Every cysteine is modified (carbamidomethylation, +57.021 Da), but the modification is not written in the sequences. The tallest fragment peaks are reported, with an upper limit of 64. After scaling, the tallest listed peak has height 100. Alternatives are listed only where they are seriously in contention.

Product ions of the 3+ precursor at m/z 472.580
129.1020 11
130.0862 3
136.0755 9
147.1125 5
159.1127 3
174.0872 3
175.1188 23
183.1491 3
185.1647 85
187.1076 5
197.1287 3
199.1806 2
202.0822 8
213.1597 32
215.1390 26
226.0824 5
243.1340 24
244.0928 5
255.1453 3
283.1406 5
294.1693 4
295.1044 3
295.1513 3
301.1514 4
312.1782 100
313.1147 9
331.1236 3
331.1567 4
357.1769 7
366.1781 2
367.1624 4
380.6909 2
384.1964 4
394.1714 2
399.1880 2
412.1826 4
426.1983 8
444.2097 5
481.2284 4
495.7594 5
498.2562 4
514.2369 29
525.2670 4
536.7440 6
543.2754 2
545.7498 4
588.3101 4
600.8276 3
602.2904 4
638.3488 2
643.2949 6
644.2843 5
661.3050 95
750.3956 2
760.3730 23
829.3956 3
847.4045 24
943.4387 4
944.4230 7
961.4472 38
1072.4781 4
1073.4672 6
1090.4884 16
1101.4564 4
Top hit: unknown
Observed mass: 1414.718 Da

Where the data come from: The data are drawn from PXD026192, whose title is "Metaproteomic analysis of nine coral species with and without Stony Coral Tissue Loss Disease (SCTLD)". The sample: organism: Dichocoenia stokesii; material: coral nubbin (tissue with skeleton). The protease here was trypsin. What were the spectra measured on? Orbitrap Fusion Lumos.